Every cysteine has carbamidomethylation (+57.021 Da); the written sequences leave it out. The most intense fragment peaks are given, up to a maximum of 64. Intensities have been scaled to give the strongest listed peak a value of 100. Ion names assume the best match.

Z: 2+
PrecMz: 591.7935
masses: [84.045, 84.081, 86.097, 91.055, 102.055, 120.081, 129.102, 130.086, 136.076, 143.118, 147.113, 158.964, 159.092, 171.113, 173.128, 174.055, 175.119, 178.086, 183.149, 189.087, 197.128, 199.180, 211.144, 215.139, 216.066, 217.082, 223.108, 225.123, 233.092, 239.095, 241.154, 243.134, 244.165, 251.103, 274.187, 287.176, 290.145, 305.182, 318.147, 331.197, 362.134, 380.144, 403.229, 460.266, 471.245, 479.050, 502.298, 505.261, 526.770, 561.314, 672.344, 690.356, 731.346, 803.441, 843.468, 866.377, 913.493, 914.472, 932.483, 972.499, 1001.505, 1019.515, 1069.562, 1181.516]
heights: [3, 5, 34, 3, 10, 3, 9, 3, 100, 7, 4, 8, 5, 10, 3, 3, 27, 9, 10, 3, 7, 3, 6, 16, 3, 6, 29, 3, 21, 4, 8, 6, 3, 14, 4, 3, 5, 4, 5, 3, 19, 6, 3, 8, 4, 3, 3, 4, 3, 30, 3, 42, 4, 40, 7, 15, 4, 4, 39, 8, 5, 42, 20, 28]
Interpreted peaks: y1 = 175.119, y2 = 274.187, y3 = 460.266, y4 = 561.314, y5 = 690.356, y6 = 803.441, y7 = 932.483, y8 = 1019.515, b2 = 251.103, b3 = 380.144, y5-H2O = 672.344, y7-H2O = 914.472, y8-H2O = 1001.505, b2-H2O = 233.092, b3-H2O = 362.134, a2 = 223.108, int. SE-CO = 189.087, int. EI-CO = 215.139, int. SE = 217.082, int. EI-H2O = 225.123, int. EI = 243.134, E-H2O immonium = 84.045, L/I immonium = 86.097, E immonium = 102.055, Y immonium = 136.076, W immonium = 159.092
Interpretation: YSEIETWVR (near certain)
Elemental formula: C54H79N13O17
Error: +0.6 ppm
Bonds covered: 8 of 8
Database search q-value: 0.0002
Organism: Candidatus Nitrosocaldus
Precursor neutral mass: 1181.572 Da

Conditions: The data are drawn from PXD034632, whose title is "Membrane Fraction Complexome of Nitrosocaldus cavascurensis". The analysed material came from Candidatus Nitrosocaldus cavascurensis. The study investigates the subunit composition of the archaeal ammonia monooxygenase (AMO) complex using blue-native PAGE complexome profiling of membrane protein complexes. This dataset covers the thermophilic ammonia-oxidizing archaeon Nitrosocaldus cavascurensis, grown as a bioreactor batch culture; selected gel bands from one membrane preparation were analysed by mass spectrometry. Experimental condition: material: cell membrane fraction; medium: freshwater medium with 1 mM ammonium chloride and 1 mM pyruvate; setting: bioreactor batch culture at 68 °C, pH 7.0; extract: n-dodecyl-beta-D-maltoside solubilized membrane proteins, blue-native PAGE gel bands. Enzymatic digestion was performed using trypsin. The mass spectrometer used for acquisition was Q Exactive HF. Multiply charged fragments may be listed at their singly charged m/z, since the data were charge-deconvoluted.